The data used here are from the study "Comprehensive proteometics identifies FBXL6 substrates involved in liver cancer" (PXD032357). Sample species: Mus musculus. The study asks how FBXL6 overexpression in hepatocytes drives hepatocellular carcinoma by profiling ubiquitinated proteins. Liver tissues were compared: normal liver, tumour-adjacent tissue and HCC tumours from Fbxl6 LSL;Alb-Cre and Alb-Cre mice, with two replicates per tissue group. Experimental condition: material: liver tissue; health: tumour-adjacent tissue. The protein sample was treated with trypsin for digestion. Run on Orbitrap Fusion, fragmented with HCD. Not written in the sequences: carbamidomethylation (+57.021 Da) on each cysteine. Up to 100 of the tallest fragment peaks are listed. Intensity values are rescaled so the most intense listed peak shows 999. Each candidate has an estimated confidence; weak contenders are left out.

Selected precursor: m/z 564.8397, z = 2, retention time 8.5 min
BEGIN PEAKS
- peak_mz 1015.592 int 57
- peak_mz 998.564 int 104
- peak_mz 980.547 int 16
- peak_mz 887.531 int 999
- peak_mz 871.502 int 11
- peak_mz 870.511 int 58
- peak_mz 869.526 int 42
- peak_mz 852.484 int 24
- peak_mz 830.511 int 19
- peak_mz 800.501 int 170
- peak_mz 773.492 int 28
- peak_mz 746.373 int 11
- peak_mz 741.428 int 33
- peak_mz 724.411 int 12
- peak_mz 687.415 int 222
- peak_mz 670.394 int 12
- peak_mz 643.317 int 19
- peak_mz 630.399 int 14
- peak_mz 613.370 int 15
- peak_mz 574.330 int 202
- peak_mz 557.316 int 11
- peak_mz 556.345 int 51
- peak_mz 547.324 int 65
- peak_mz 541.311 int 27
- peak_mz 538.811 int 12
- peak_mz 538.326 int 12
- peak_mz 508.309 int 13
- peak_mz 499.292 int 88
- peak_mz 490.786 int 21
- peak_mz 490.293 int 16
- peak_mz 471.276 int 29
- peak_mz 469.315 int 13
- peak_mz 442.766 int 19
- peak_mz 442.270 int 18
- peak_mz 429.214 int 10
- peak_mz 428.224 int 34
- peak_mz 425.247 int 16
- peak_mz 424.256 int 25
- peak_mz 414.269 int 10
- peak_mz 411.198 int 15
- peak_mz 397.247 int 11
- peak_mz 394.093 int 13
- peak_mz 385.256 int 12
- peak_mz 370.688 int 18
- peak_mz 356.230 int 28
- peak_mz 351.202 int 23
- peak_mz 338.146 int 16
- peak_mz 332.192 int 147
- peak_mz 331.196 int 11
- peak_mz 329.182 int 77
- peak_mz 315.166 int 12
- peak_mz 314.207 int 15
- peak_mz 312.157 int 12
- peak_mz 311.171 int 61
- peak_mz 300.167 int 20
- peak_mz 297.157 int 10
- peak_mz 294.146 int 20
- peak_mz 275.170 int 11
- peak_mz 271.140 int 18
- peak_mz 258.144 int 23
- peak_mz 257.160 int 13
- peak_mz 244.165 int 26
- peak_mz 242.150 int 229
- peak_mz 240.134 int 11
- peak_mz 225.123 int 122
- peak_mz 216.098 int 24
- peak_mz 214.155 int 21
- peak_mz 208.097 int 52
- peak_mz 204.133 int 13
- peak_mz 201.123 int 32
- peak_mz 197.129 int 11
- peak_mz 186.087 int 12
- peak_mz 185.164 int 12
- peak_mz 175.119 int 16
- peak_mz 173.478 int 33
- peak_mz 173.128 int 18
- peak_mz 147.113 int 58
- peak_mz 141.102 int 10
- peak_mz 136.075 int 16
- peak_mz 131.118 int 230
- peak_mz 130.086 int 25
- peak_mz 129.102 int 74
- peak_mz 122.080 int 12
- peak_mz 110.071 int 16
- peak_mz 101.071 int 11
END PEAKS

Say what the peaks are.
147.113 -> y1+; 275.170 -> y2+; 332.192 -> y3+; 574.330 -> y4+; 687.415 -> y5+; 800.501 -> y6+; 887.531 -> y7+; 1015.592 -> y8+; 242.150 -> b2+; 329.182 -> b3+; 442.270 -> b4+; 129.102 -> y1-H2O+; 130.086 -> y1-NH3+; 257.160 -> y2-H2O+; 258.144 -> y2-NH3+; 315.166 -> y3-NH3+; 670.394 -> y5-NH3+; 869.526 -> y7-H2O+; 870.511 -> y7-NH3+; 998.564 -> y8-NH3+; 499.292 -> y8-H2O++; 225.123 -> b2-NH3+; 311.171 -> b3-H2O+; 312.157 -> b3-NH3+; 424.256 -> b4-H2O+; 538.326 -> b5-NH3+; 214.155 -> a2+; 414.269 -> a4+; 173.128 -> int(SL-CO); 186.087 -> int(GQ); 201.123 -> int(SL); 216.098 -> int(QS); 300.167 -> int(K[GG]G); 314.207 -> int(SLL); 356.230 -> int(LK[GG]); 428.224 -> int(K[GG]GQ); 469.315 -> int(LLK[GG]); 541.311 -> int(LK[GG]GQ); 556.345 -> int(SLLK[GG]); 101.071 -> immonium Q

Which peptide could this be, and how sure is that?
LQSLLK[GG]GQK (0.99)

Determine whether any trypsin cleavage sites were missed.
No missed cleavages.